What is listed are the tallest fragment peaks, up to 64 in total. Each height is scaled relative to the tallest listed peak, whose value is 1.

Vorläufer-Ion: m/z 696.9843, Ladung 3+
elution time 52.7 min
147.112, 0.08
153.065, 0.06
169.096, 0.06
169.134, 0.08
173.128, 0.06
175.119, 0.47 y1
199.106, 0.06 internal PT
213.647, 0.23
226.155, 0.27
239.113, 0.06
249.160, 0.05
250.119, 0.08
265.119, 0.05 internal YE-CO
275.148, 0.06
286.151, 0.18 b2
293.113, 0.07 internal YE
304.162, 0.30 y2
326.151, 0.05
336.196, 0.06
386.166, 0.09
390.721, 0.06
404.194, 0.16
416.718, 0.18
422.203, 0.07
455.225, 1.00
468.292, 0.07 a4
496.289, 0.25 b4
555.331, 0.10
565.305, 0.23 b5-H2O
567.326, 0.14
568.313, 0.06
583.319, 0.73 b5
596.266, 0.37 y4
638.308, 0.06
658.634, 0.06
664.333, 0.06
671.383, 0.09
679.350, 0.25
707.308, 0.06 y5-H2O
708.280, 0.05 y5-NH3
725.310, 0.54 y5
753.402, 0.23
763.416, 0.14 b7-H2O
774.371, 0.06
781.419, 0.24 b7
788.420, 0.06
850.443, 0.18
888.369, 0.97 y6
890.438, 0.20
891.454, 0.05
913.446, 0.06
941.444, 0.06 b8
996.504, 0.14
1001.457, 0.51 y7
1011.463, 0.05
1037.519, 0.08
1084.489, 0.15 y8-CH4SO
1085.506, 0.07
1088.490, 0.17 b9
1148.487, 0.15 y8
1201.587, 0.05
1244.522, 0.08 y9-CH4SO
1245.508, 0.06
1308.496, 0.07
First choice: REPLSPTC[+57.0215]M[+15.9949]LYEYEER
Chance of being right: 0.99
Other candidates: none
Modifications: carbamidomethylation on C8 and oxidation on M9
Monoisotopic mass: 2087.9292 Da
Precursor error: +0.9 ppm
Matched intensity: 54%
Bonds covered: 11 of 15
Termini: one end was not made by the enzyme
Order not shown by the fragments: R1-E2, P3-L4, P6-T7, Y13-E14

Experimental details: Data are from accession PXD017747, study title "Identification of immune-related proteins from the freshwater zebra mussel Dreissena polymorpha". Sample origin: Dreissena polymorpha. Protease: trypsin. Analysis was carried out on Q Exactive HF.